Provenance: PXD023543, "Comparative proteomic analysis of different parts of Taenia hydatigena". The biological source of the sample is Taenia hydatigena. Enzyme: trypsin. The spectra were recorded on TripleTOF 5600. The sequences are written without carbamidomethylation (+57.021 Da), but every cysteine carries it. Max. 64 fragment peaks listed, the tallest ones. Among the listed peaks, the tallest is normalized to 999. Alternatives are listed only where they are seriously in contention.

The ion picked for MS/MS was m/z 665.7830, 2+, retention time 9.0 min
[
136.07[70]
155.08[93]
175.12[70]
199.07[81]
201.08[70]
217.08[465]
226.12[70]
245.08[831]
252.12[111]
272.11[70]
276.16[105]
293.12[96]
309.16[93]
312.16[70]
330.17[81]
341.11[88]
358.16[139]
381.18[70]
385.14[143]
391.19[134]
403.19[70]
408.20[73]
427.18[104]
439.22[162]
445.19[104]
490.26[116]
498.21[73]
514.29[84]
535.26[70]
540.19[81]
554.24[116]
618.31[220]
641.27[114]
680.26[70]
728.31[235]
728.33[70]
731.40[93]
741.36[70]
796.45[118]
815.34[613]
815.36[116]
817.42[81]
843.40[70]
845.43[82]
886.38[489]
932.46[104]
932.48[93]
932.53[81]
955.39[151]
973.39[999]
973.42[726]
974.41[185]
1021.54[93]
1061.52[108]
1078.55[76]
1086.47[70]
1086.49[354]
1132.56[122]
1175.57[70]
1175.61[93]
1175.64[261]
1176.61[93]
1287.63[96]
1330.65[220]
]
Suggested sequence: DEISASSSDYEK (prob. 99%)
Error: -4.3 ppm
Explained intensity: 47%
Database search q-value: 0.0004
Observed mass: 1329.551 Da
Stretches of unproven order: D1-E2, E11-K12
Explained peaks: 245.08 -> b2, 973.42 -> y9, 815.34 -> y7, 886.38 -> y8, 217.08 -> a2, 1086.49 -> y10, 728.31 -> y6, 439.22 -> y3, 955.39 -> y9-H2O, 358.16 -> b3, 554.24 -> y4, 641.27 -> y5, 276.16 -> y2, 427.18 -> b4-H2O, 445.19 -> b4, 330.17 -> a3, 498.21 -> b5-H2O, 136.07 -> imm Y